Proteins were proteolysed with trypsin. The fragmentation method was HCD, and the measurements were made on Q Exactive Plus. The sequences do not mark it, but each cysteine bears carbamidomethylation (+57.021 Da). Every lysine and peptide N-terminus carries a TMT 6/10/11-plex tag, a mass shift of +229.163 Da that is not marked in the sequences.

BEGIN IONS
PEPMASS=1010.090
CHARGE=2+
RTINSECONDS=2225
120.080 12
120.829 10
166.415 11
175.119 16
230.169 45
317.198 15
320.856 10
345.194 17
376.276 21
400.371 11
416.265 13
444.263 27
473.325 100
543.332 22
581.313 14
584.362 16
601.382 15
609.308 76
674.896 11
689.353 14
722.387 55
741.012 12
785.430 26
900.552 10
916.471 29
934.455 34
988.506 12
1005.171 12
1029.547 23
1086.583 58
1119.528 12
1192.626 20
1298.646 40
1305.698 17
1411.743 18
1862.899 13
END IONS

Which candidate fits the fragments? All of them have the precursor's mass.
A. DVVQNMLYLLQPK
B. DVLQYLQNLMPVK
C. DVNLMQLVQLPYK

Best fit: A

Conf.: very high, 99%
Explained peaks:
- 230.169: tag ion
- 317.198: a1+
- 345.194: b1+
- 376.276: y1+
- 416.265: a2+
- 444.263: b2+
- 473.325: y2+
- 543.332: b3+
- 584.362: y3-NH3+
- 601.382: y3+
- 674.896: y9++
- 785.430: b5+
- 916.471: b6+
- 1029.547: b7+
- 1192.626: b8+
- 1305.698: b9+